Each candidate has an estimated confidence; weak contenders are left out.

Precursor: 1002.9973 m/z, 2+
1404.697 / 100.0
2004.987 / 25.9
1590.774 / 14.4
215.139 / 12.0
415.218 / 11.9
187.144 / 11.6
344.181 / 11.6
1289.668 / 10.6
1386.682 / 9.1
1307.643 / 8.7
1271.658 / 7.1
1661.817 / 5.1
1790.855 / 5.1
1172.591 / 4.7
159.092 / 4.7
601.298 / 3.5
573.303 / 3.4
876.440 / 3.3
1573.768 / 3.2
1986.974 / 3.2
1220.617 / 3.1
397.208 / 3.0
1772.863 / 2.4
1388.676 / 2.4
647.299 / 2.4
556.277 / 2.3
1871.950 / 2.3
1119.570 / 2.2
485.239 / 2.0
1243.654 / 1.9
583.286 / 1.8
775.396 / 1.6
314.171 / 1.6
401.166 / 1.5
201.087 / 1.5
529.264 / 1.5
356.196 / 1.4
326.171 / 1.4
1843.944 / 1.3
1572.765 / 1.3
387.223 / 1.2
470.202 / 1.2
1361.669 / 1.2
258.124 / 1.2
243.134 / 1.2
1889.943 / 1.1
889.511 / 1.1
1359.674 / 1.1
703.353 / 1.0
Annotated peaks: 647.299 y5; 775.396 y6; 876.440 y7; 1119.570 y9; 1220.617 y10; 1307.643 y11; 1404.697 y12; 1590.774 y13; 1661.817 y14; 1790.855 y15; 215.139 b2; 344.181 b3; 415.218 b4; 601.298 b5; 1871.950 b16; 1386.682 y12-18; 1572.765 y13-18; 326.171 b3-18; 397.208 b4-18; 583.286 b5-18; 556.277 b10-18^2; 187.144 a2; 387.223 a4; 573.303 a5; 1843.944 a16; 2004.987 prec; 201.087 internal EA; 243.134 internal LE; 258.124 internal AW; 314.171 internal LEA; 401.166 internal PSTD; 529.264 internal PSTDK; 159.092 imm(W)
Suggested sequence: TLEAWPSTDKTKREEVD
Match confidence: confident
Mods: none | Calculated mass: 2003.9800 Da | Precursor error: +0.0 ppm | Protein match: Amelogenin, X isoform (AMELX, Q99217) | Protein's organism: Homo sapiens | Measured neutral mass: 2003.980 Da

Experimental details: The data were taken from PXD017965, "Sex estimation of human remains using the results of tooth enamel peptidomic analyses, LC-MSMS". Sample species: Homo sapiens. Experimental condition: material: tooth enamel (archaeological remains). Protease: none. Instrument used: Q Exactive.